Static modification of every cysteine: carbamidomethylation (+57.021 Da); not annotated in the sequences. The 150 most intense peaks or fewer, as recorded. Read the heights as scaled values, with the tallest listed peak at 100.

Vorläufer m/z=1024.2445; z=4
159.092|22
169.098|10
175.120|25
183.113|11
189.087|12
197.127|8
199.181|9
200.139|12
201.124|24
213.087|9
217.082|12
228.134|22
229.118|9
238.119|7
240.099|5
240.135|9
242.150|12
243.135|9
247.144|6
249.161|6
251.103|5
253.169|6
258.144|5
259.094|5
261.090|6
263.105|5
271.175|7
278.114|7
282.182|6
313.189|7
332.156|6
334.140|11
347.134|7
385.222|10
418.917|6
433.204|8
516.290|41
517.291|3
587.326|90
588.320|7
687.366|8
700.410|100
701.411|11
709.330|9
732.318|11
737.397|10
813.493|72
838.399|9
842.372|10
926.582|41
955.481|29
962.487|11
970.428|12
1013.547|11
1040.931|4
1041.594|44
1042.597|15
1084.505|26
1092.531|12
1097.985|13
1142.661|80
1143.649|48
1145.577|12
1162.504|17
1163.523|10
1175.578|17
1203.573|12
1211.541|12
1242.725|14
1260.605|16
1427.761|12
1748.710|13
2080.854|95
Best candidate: SPNKEIYCHMTCATDTGNIQVVFDAVTDIIIANNLR
Probability: 90%
Other contenders: nothing close
Formula: C175H281N49O58S3
Precursor error: -5.3 ppm
Explained intensity: 61%
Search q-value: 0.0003
Precursor neutral mass: 4092.949 Da
Peak identities: 175.120 y1 | 183.113 internal VT-H2O | 189.087 internal TD-CO | 200.139 internal NI-CO | 201.124 internal VT | 217.082 internal TD | 228.134 internal NI | 229.118 internal DI | 240.135 internal KE-H2O | 242.150 internal IQ | 243.135 internal EI | 247.144 internal VF | 258.144 internal KE | 263.105 internal FD | 271.175 y2-NH3 | 334.140 internal FDA | 385.222 y3-NH3 | 516.290 y4 | 517.291 y4 M+1 | 587.326 y5 | 700.410 y6 | 701.411 y6 M+1 | 813.493 y7 | 926.582 y8 | 1040.931 b18 2+ | 1041.594 y9 | 1042.597 y9 M+1 | 1142.661 y10 | 2080.854 b18

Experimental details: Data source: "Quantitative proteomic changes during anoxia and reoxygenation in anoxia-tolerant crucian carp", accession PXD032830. Conditions of this sample: organism: Carassius carassius. The protease here was trypsin. Spectra were acquired on Q Exactive.